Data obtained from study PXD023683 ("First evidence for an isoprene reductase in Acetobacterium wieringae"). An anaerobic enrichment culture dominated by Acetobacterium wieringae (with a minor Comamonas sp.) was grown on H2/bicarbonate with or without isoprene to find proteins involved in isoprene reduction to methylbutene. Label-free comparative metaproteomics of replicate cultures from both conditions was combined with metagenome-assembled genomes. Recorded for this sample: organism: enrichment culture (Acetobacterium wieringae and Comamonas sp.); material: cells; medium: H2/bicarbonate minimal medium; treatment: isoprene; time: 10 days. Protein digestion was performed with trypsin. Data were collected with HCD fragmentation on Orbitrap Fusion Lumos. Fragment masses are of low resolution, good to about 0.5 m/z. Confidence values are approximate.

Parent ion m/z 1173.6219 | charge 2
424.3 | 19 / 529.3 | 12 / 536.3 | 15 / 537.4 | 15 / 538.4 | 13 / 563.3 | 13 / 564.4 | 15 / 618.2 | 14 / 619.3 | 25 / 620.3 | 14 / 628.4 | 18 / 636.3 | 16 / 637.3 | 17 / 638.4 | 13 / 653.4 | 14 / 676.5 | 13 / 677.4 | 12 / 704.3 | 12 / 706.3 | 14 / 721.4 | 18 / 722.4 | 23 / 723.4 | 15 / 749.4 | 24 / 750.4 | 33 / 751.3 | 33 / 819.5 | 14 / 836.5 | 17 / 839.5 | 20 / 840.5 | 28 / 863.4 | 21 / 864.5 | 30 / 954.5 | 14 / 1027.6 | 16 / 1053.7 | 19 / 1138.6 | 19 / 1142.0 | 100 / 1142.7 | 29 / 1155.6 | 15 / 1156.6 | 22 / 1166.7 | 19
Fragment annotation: 628.4 (b5+), 954.5 (b9+), 1053.7 (b10+ +V), 1166.7 (b11+ +I)
Candidates, best first:
  LRDQDGVVAVIGGTLSGETLAM[Oxidation]K - 0.60
Precursor neutral mass: 2345.229 Da